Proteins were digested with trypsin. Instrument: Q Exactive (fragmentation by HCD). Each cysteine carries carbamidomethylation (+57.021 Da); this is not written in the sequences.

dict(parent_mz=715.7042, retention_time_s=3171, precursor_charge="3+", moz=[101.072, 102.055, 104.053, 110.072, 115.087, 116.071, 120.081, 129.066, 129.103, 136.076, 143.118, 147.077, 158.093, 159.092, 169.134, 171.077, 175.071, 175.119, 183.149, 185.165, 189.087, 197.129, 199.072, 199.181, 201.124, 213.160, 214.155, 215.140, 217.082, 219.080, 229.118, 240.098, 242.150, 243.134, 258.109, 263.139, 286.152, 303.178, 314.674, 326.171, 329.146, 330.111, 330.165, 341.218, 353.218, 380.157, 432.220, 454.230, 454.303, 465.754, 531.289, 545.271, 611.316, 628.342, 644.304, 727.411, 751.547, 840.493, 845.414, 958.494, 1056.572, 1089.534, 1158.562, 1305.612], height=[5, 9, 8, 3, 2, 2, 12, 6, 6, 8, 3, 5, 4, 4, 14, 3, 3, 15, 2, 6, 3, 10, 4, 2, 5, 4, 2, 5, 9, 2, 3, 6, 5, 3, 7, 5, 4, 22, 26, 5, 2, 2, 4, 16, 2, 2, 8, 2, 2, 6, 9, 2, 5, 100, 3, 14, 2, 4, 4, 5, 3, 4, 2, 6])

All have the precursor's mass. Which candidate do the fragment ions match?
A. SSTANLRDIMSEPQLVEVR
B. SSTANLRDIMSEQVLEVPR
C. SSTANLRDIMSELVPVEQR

Answer: C
Count the b and y ions that match: 9 for A, 9 for B and 15 for C.

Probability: 0.99
Assigned peaks:
- immonium Q, 101.072
- immonium E, 102.055
- immonium M, 104.053
- a2, 147.077
- y1-NH3, 158.093
- VP-CO internal, 169.134
- ST-H2O internal, 171.077
- b2, 175.071
- y1, 175.119
- LV-CO internal, 185.165
- ST internal, 189.087
- VP internal, 197.129
- SE-H2O internal, 199.072
- DI-CO internal, 201.124
- LV internal, 213.160
- EL-CO internal, 215.140
- SE internal, 217.082
- MS internal, 219.080
- DI internal, 229.118
- EL internal, 243.134
- b3-H2O, 258.109
- y2-NH3, 286.152
- y2, 303.178
- y5²⁺, 314.674
- PVE internal, 326.171
- b4-H2O, 329.146
- SEL internal, 330.165
- y3, 432.220
- PVEQ internal, 454.230
- y4, 531.289
- b10²⁺, 545.271
- y5-NH3, 611.316
- y5, 628.342
- b12-H2O²⁺, 644.304
- y6, 727.411
- y7, 840.493
- b8, 845.414
- b9, 958.494
- y9, 1056.572
- b10, 1089.534
- b11-H2O, 1158.562
- b12, 1305.612